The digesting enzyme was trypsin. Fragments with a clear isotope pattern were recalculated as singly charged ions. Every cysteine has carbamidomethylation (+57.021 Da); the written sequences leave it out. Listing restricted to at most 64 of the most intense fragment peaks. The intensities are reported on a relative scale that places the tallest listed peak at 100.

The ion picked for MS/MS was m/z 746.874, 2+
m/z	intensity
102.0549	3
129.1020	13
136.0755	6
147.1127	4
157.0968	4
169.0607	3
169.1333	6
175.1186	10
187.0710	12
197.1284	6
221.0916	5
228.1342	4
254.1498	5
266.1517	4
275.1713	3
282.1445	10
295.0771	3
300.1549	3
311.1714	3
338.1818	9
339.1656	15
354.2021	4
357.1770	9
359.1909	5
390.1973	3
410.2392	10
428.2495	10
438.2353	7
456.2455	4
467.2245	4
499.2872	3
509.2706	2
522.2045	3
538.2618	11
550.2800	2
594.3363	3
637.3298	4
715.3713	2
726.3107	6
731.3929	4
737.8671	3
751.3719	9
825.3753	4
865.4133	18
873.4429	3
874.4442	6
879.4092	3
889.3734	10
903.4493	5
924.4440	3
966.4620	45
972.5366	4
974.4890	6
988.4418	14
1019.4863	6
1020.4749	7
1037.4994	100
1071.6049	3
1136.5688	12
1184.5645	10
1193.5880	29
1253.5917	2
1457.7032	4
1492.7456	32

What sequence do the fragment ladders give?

In neutral form, the 2+ precursor at m/z 746.874 has a mass of 1491.733 Da.

y-ion series, C-terminus onward, starting at 19.018 (water plus a proton):
y1 175.1186: +156.1008 = R
y2 338.1818: +163.0632 = Y
y3 467.2245: +129.0427 = E
y4 538.2618: +71.0373 = A
y5 637.3298: +99.0680 = V
y6 751.3719: +114.0421 = N
y7 865.4133: +114.0414 = N
y8 966.4620: +101.0487 = T
y9 1037.4994: +71.0374 = A
y10 1136.5688: +99.0694 = V
y11 1193.5880: +57.0192 = G
From the last y ion to the whole peptide (MH+): 299.15 = a gap, perhaps L/I + W

b ions, from the N-terminus, starting at a proton (1.007):
b 187.0710: +186.0637 = a gap, perhaps W, or A + D, or E + G
b 300.1549: +113.0839 = L/I
b 357.1770: +57.0221 = G
b 456.2455: +99.0685 = V

Sequence with mass gaps: {186.0637}LGVATNNVAEYR. L is written for L/I.

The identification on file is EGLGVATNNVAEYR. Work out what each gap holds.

186.0637 = EG (calculated 186.064)
Total: 1491.732 Da calculated, 1491.733 Da from the precursor.

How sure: confident, 99%
Identified fragments: 1037.4994 [y9]; 966.4620 [y8]; 1492.7456 [parent]; 1193.5880 [y11]; 865.4133 [y7]; 339.1656 [b4-H2O]; 129.1020 [internal GV-CO]; 1136.5688 [y10]; 187.0710 [b2]; 538.2618 [y4]; 175.1186 [y1]; 282.1445 [b3-H2O]; 428.2495 [a5]; 357.1770 [b4]; 751.3719 [y6]; 338.1818 [y2]; 438.2353 [b5-H2O]; 1020.4749 [y9-NH3]; 1019.4863 [y9-H2O]; 136.0755 [imm. Y]; 456.2455 [b5]; 637.3298 [y5]; 228.1342 [internal GLG]; 157.0968 [internal GV]; 467.2245 [y3]; 300.1549 [b3]; 737.8671 [parent-H2O^2]; 102.0549 [a1]; 169.0607 [b2-H2O]; 509.2706 [b6-H2O]